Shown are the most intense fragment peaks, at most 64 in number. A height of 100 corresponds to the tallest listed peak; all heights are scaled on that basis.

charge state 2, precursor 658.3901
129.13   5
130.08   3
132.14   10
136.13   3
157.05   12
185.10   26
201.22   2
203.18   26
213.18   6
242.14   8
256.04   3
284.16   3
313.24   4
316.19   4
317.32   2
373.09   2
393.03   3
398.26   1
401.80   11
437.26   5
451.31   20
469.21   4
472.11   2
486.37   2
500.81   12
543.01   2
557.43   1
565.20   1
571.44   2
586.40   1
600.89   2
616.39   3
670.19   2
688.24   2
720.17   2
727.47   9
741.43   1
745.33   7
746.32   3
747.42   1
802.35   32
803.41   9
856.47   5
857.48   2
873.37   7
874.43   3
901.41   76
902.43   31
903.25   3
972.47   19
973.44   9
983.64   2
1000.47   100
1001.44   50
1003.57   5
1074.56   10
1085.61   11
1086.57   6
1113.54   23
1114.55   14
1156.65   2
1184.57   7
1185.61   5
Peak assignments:
a1: 129.13
y1: 132.14
y2-H2O: 185.10
y2: 203.18
a2: 242.14
y3: 316.19
b7^2: 401.80
b8^2 or b4-H2O: 451.31
b4: 469.21
b9^2: 500.81
b5: 616.39
b6: 745.33
b6 13C: 746.32
b7: 802.35
b7 13C: 803.41
a8: 873.37
b8: 901.41
b8 13C: 902.43
a9: 972.47
b9: 1000.47
b9 13C: 1001.44
a10: 1085.61
b10: 1113.54
b10 13C: 1114.55
b11: 1184.57
b11 13C: 1185.61
Interpretation: RLQAFEGVVIAI, confident, 99%
Mods: none
Molecular formula: C61H102N16O16
Theoretical neutral mass: 1314.7660 Da
Intensity explained: 81%
Neutral mass: 1314.766 Da
Order taken from the database: R1-A4

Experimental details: Peptides were produced with trypsin as the protease. Fragmentation was carried out by HCD, with Orbitrap Fusion as the instrument. MS2 resolution: low (0.5 m/z tolerance).